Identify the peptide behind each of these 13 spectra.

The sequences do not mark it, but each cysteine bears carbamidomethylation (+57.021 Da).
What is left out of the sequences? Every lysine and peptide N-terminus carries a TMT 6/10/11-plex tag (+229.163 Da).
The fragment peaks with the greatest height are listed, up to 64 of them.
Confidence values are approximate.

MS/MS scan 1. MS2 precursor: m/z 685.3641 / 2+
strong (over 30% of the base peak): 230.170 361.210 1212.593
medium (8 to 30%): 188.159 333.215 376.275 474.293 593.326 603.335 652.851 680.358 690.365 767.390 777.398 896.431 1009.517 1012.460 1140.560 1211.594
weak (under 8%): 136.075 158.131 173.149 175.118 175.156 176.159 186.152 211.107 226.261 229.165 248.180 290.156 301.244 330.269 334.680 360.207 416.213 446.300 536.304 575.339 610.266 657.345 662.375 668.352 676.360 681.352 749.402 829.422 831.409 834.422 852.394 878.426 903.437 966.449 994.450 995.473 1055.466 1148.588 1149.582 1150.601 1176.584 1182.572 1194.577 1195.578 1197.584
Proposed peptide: MLESSGCK [near certain, 99%]
Interpreted peaks: 230.17 is whole tag, 333.22 is a1, 361.21 is b1, 376.28 is y1, 446.30 is a2, 474.29 is b2, 536.30 is y2, 575.34 is a3, 593.33 is y3, 603.34 is b3, 662.38 is a4, 676.36 is prec-H2O++, 680.36 is y4, 690.37 is b4, 749.40 is a5, 767.39 is y5, 777.40 is b5, 834.42 is b6, 878.43 is y6-H2O, 896.43 is y6, 966.45 is a7, 994.45 is b7, 1009.52 is y7

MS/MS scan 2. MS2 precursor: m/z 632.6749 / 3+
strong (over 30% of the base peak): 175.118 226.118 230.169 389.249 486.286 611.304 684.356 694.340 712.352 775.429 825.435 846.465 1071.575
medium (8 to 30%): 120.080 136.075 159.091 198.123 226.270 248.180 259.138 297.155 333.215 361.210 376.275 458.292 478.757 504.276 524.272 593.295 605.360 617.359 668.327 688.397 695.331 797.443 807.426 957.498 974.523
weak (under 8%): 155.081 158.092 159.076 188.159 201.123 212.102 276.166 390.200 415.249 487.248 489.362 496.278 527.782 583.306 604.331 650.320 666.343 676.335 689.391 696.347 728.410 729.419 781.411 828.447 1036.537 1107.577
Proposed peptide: MYSTIPQASALDLTR [near certain, 99%]
Interpreted peaks: 136.08 is Y immonium, 158.09 is y1-NH3, 159.08 is int. AS, 175.12 is y1, 198.12 is int. PQ-CO, 226.12 is int. PQ, 230.17 is whole tag, 259.14 is y2-NH3, 276.17 is y2, 297.16 is int. PQA, 333.22 is a1, 361.21 is b1, 389.25 is y3, 478.76 is y9-H2O++, 487.25 is y4-NH3, 496.28 is a2, 504.28 is y4, 524.27 is b2, 527.78 is y10-NH3++, 583.31 is a3, 593.30 is b3-H2O, 611.30 is b3, 617.36 is y5, 684.36 is a4, 688.40 is y6, 694.34 is b4-H2O, 712.35 is b4, 775.43 is y7, 797.44 is a5, 807.43 is b5-H2O, 825.44 is b5, 828.45 is y8-H2O, 846.47 is y8, 957.50 is y9-NH3, 974.52 is y9, 1071.58 is y10

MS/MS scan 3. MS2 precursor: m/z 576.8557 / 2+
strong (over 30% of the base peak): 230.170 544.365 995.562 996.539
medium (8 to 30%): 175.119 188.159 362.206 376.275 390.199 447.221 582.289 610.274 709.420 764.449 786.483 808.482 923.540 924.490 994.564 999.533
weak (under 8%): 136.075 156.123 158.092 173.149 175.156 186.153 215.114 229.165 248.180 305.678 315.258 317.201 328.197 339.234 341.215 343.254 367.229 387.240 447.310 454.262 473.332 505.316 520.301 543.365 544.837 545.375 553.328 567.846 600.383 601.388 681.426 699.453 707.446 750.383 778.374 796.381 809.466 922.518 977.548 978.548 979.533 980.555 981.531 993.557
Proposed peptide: HSVGVVIGR [very likely, 90%]
Interpreted peaks: 158.09 is y1-NH3, 175.12 is y1, 215.11 is y2-NH3, 230.17 is whole tag, 305.68 is b4++, 328.20 is y3-NH3, 339.23 is a1, 367.23 is b1, 454.26 is b2, 543.37 is y5, 553.33 is b3, 567.85 is prec-H2O++, 600.38 is y6, 681.43 is a5, 699.45 is y7, 709.42 is b5, 786.48 is y8, 808.48 is b6

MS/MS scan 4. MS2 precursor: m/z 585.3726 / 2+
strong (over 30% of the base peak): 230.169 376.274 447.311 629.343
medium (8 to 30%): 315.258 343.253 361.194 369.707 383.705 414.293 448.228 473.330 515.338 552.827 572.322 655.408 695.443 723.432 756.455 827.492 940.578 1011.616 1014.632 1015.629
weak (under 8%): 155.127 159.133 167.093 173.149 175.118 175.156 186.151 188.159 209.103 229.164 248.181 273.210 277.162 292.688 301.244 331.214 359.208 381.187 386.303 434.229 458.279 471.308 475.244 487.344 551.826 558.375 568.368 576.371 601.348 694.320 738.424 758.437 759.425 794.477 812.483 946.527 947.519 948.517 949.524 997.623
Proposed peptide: LATAHAK [near certain, 98%]
Interpreted peaks: 230.17 is whole tag, 315.26 is a1, 343.25 is b1, 376.27 is y1, 381.19 is int. ATAH, 414.29 is b2, 447.31 is y2, 487.34 is a3, 515.34 is b3, 568.37 is b4-H2O, 576.37 is prec-H2O++, 655.41 is y4, 695.44 is a5, 723.43 is b5, 756.46 is y5, 794.48 is b6, 827.49 is y6

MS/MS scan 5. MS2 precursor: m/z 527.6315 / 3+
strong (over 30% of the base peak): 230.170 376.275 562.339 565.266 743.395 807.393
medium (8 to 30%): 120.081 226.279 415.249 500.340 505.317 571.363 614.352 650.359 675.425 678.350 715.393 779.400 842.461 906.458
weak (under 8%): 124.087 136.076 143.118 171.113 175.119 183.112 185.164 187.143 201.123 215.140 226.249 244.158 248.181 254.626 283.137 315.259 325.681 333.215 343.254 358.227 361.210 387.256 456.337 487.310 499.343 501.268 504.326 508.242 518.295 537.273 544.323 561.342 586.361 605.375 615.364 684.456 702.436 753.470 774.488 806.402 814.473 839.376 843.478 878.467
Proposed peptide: MM(+15.99)GLEVLGEK [very likely, 95%]
Interpreted peaks: 143.12 is int. GL-CO, 171.11 is int. GL, 230.17 is whole tag, 244.16 is y2-H2O++, 333.22 is a1, 361.21 is b1, 376.28 is y1, 487.31 is y2-H2O, 501.27 is b3-CH4SO, 505.32 is y2, 508.24 is b2, 537.27 is a3, 544.32 is y3-H2O, 562.34 is y3, 565.27 is b3, 614.35 is b4-CH4SO, 650.36 is a4, 675.43 is y4, 678.35 is b4, 743.40 is b5-CH4SO, 774.49 is y5, 779.40 is a5, 807.39 is b5, 842.46 is b6-CH4SO, 878.47 is a6, 906.46 is b6

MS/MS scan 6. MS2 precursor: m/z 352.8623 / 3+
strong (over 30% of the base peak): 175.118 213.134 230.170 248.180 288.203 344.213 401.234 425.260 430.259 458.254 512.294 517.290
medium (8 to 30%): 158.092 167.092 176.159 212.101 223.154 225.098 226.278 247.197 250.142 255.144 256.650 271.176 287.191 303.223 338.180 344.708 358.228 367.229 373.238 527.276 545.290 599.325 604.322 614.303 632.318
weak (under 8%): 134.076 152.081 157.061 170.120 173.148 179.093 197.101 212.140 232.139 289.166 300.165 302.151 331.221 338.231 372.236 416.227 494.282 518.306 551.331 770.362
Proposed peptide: GGGGSSHLR [near certain, 99%]
Interpreted peaks: 158.09 is y1-NH3, 175.12 is y1, 197.10 is int. SH-CO, 213.13 is y3++, 225.10 is int. SH, 230.17 is whole tag, 256.65 is y4++, 271.18 is y2-NH3, 287.19 is b1, 288.20 is y2, 300.17 is y5++, 338.18 is int. SHL, 344.21 is b2, 373.24 is a3, 401.23 is b3, 425.26 is y3, 430.26 is a4, 458.25 is b4, 494.28 is y4-H2O, 512.29 is y4, 517.29 is a5, 527.28 is b5-H2O, 545.29 is b5, 599.33 is y5, 604.32 is a6, 614.30 is b6-H2O, 632.32 is b6

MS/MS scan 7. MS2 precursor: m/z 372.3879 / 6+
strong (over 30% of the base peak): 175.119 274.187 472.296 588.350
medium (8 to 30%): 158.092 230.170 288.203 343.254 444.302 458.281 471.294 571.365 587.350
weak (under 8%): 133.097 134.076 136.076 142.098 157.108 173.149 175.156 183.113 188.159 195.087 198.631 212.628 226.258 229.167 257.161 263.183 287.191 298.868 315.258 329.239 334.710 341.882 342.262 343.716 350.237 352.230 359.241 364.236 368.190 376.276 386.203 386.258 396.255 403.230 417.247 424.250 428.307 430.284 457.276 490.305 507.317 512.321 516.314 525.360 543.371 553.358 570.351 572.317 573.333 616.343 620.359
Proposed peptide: GHIKEPLGTHGHMK [very likely, 90%]
Interpreted peaks: 212.63 is b2++, 230.17 is whole tag, 287.19 is b1, 298.87 is b4+++, 341.88 is b5+++, 376.28 is y1, 396.26 is a2, 424.25 is b2, 507.32 is y2, 512.32 is b5++

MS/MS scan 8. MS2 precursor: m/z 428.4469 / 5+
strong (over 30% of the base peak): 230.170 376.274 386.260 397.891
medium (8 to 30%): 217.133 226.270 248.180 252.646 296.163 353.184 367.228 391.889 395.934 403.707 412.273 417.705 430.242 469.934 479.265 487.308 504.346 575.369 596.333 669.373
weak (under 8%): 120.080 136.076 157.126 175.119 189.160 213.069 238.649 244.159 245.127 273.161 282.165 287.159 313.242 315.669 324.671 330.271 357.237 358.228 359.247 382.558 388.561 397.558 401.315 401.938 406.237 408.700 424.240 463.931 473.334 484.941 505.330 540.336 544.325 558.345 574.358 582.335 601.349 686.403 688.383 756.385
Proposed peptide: HHSGGEKPFQAQK [near certain, 99%]
Interpreted peaks: 120.08 is F immonium, 217.13 is int. PF-CO, 230.17 is whole tag, 244.16 is y2-NH3++, 245.13 is int. PF, 252.65 is b2++, 287.16 is b3-H2O++, 296.16 is b3++, 315.67 is b4-H2O++, 324.67 is b4++, 353.18 is b5++, 359.25 is y1-NH3, 367.23 is b1, 376.27 is y1, 397.89 is b7+++, 408.70 is b6-H2O++, 417.71 is b6++, 430.24 is b8+++, 479.27 is b9+++, 487.31 is y2-NH3, 544.33 is int. GEK, 558.35 is y3-NH3, 575.37 is y3, 596.33 is b7++, 601.35 is int. GGEK, 686.40 is y4-NH3

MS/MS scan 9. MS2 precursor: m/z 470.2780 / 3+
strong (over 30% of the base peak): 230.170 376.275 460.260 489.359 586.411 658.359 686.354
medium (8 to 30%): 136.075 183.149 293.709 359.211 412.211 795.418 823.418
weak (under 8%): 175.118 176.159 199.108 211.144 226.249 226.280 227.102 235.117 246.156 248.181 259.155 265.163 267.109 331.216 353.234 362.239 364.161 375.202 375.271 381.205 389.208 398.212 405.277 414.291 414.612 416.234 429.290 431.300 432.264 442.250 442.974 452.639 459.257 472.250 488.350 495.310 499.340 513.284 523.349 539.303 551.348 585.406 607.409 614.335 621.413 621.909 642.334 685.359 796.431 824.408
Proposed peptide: ETPEHPLK [near certain, 99%]
Interpreted peaks: 183.15 is int. PL-CO, 199.11 is int. TP, 211.14 is int. PL, 227.10 is int. PE, 230.17 is whole tag, 235.12 is int. HP, 267.11 is int. EH, 293.71 is y3++, 331.22 is a1, 359.21 is b1, 362.24 is y4++, 364.16 is int. PEH, 376.28 is y1, 412.21 is b5++, 432.26 is a2, 442.25 is b2-H2O, 460.26 is b2, 489.36 is y2, 539.30 is b3-H2O, 586.41 is y3, 658.36 is a4, 686.35 is b4, 795.42 is a5, 823.42 is b5

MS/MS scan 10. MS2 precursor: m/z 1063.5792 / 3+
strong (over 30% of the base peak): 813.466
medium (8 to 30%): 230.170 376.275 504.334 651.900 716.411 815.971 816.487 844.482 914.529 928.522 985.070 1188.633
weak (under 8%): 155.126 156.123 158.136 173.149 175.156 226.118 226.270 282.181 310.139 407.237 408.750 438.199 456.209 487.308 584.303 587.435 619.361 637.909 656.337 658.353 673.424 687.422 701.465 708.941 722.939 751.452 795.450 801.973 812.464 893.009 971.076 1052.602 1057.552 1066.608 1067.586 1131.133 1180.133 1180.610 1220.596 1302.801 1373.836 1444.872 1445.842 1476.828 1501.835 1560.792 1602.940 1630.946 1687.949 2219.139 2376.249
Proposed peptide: KNDKEAAGEGPALYEDPPDQK [near certain, 99%]
Interpreted peaks: 226.12 is int. GPA, 230.17 is whole tag, 282.18 is int. PAL, 310.14 is int. DPP, 376.28 is y1, 407.24 is y5++, 408.75 is b3++, 438.20 is int. PPDQ, 487.31 is y2-NH3, 504.33 is y2, 587.44 is b1, 619.36 is y3, 651.90 is b5++, 687.42 is b6++, 701.47 is b2, 716.41 is y4, 722.94 is b7++, 751.45 is b8++, 795.45 is y5-H2O, 813.47 is y5, 815.97 is b9++, 816.49 is b3, 844.48 is b10++, 893.01 is b11++, 928.52 is b12++, 985.07 is b13++, 1066.61 is b14++, 1131.13 is b15++, 1180.13 is b16-NH3++, 1188.63 is b16++, 1220.60 is y8, 1302.80 is b5, 1373.84 is b6, 1444.87 is b7, 1602.94 is a9, 1630.95 is b9, 1687.95 is b10, 2376.25 is b16

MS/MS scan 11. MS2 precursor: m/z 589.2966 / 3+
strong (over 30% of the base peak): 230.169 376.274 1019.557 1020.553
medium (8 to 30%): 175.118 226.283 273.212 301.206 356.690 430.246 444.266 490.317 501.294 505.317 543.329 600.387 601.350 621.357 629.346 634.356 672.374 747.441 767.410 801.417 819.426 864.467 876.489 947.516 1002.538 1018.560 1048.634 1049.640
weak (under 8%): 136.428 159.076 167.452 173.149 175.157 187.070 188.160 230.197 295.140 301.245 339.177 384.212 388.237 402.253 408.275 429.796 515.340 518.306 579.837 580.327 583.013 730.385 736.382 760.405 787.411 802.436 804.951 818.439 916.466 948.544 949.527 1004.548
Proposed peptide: VDGQTGENDMNK [near certain, 99%]
Interpreted peaks: 230.17 is whole tag, 301.25 is a1, 376.27 is y1, 444.27 is b2, 490.32 is y2, 501.29 is b3, 601.35 is a4, 621.36 is y3, 629.35 is b4, 730.39 is b5, 736.38 is y4, 787.41 is b6, 916.47 is b7

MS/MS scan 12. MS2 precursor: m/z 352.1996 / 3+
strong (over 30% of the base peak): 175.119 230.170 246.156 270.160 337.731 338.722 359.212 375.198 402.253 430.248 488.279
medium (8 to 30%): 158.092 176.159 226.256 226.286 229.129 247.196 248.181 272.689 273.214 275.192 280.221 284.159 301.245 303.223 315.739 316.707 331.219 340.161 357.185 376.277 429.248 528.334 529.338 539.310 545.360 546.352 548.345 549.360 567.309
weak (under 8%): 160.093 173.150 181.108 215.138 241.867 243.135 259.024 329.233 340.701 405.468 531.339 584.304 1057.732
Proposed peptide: EAHLEAR [near certain, 99%]
Interpreted peaks: 158.09 is y1-NH3, 175.12 is y1, 215.14 is int. LE-CO, 229.13 is y2-NH3, 230.17 is whole tag, 243.14 is int. LE, 246.16 is y2, 284.16 is b3++, 331.22 is a1, 340.70 is b4++, 357.19 is y3-H2O, 359.21 is b1, 375.20 is y3, 402.25 is a2, 430.25 is b2, 488.28 is y4, 539.31 is a3, 567.31 is b3

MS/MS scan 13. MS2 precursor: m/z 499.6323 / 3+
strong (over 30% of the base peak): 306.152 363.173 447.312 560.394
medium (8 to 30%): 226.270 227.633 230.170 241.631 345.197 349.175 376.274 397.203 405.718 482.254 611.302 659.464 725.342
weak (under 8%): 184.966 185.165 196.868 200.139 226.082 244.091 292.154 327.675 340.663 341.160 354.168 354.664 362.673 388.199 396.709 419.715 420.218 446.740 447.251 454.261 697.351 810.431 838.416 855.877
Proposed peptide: DHENIVIAK [near certain, 99%]
Interpreted peaks: 226.08 is int. EN-H2O, 230.17 is whole tag, 241.63 is b2++, 244.09 is int. EN, 306.15 is b3++, 345.20 is b1, 354.17 is b4-H2O++, 354.66 is b4-NH3++, 363.17 is b4++, 376.27 is y1, 419.72 is b5++, 447.31 is y2, 454.26 is a2, 482.25 is b2, 560.39 is y3, 611.30 is b3, 659.46 is y4, 725.34 is b4, 810.43 is a5, 838.42 is b5

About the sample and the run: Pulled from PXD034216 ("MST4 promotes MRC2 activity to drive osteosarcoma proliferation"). In terms of species, the sample is from Homo sapiens. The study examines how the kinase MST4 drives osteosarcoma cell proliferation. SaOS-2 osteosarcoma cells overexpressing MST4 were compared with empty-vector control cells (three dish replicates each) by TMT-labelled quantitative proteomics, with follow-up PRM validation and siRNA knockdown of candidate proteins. Cleaved with trypsin. How were the spectra acquired? On Orbitrap Fusion, using HCD.